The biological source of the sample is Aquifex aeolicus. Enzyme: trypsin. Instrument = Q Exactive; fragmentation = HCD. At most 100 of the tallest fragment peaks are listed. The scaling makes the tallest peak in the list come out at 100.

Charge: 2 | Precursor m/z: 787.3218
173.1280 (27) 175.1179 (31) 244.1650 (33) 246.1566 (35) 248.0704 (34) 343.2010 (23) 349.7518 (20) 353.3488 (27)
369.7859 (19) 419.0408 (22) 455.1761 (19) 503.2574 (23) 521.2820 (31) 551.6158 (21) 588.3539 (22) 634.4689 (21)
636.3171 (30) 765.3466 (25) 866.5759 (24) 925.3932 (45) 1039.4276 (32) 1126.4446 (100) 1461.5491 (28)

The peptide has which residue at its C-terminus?
That is arginine (R).

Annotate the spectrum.
173.1280 is a2; 175.1179 is y1; 246.1566 is y2; 248.0704 is internal-SC(+57.02); 521.2820 is y4; 636.3171 is y5; 765.3466 is y6; 925.3932 is y7; 1039.4276 is y8; 1126.4446 is y9

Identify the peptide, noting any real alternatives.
{"ISSC(+57.02)SNC(+57.02)EDFQAR": 0.99}

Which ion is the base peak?
At m/z 1126.4446: y9, corresponding to the last 9 residues (SNCEDFQAR), charge 1+.

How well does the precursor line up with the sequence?
Calculated m/z: 787.3221; error: -0.4 ppm.